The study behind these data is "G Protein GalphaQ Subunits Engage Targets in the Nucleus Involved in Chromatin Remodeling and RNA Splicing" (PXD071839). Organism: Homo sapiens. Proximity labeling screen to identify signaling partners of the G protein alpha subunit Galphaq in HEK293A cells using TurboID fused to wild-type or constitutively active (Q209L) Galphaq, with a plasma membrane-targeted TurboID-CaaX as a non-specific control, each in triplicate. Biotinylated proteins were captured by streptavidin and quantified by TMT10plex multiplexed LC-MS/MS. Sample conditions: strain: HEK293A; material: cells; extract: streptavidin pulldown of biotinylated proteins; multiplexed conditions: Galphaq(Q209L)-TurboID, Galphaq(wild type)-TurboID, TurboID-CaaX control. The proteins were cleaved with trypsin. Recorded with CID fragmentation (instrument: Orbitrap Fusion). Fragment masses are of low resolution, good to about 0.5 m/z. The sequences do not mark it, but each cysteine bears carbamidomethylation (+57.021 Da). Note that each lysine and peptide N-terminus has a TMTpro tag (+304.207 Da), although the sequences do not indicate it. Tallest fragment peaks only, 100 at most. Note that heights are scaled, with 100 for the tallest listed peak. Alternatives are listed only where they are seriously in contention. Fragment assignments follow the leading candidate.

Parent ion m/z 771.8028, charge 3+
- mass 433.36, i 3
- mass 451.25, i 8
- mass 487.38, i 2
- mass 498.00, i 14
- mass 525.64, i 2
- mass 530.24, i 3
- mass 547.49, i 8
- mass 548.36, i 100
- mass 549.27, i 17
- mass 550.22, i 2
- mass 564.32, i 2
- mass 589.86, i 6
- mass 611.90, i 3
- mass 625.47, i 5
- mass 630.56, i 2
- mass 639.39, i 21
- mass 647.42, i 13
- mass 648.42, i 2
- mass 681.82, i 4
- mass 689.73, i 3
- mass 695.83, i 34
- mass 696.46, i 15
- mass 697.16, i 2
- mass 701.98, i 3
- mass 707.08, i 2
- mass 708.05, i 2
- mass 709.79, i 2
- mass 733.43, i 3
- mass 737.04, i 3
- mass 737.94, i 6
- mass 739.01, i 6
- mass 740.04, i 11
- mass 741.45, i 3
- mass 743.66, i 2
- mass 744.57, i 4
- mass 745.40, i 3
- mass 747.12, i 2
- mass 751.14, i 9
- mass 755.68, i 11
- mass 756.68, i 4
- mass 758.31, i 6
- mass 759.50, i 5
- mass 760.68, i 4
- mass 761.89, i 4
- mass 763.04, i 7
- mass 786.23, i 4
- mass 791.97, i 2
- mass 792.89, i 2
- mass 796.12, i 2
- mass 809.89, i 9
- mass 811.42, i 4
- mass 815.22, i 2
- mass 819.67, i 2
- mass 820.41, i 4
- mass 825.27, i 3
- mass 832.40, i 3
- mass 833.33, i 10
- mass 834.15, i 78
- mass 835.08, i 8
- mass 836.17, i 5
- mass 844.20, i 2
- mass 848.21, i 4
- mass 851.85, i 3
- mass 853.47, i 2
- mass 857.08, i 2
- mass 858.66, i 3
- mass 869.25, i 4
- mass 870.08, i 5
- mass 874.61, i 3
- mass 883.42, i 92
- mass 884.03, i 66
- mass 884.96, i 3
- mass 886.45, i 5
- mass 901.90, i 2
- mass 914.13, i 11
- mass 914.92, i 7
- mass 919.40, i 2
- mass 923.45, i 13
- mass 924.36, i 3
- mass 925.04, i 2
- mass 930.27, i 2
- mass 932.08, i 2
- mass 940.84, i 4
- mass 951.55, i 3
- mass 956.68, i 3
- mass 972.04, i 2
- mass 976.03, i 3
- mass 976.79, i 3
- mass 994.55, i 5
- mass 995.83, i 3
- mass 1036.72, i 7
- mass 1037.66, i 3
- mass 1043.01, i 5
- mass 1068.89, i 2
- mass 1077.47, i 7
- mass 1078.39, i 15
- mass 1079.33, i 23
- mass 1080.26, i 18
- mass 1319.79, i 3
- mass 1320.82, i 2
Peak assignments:
y1 451.25
b3²⁺ 498.00
y2 548.36
y2 isotope 549.27
b6²⁺ 639.39
y3 647.42
y3 isotope 648.42
b7²⁺ 695.83
b9²⁺ 834.15
b10²⁺ 883.42
y5 923.45
y5 isotope 924.36
b3 994.55
y6 1036.72
y6 isotope 1037.66
y9 1319.79
y9 isotope 1320.82
Call: QKEPSVLFEVPK
Probability: 99%
Alternative assignments: none
Molecular formula: C89[13C]21H180N18[15N]6O28
Precursor mass error: -2.6 ppm
Neutral mass: 2312.387 Da
Order not fixed by the main ion series: Q1-E3, P4-V6, F8-E9